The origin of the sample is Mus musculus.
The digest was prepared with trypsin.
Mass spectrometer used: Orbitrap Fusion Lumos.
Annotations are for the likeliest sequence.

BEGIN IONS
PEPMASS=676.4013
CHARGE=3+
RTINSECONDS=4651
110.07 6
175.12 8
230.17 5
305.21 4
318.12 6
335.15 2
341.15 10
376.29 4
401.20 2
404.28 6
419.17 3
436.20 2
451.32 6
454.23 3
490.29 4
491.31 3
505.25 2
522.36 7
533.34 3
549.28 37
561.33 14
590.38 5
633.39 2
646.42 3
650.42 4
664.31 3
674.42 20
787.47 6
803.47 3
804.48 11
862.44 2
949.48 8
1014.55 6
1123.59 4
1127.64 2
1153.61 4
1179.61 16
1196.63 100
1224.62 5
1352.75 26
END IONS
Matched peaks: 451.32 is y1, 522.36 is y2, 650.42 is y3, 787.47 is y4, 490.29 is b2, 561.33 is b3, 674.42 is b4, 1014.55 is b7, 1127.64 is b8, 633.39 is y3-NH3, 533.34 is a3, 646.42 is a4, 341.15 is PQD internal, 454.23 is LPQD internal, 110.07 is Imm-H, 305.21 is tag ion
Matches:
#1 [TMTpro]-GQALPQDLLHQAK[TMTpro], probability 0.99
Chemical formula: C78[13C]14H153N21[15N]4O25
Calculated monoisotopic mass: 2026.1821 Da
Share of listed intensity explained: 27%
Cleavages seen: 9 of 12
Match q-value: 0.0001
Protein: Multifunctional protein CAD (Cad, B2RQC6)
Residues: 855-867
Organism: Mus musculus
Observed mass: 2026.182 Da
Stretches of unproven order: G1-Q2, P5-D7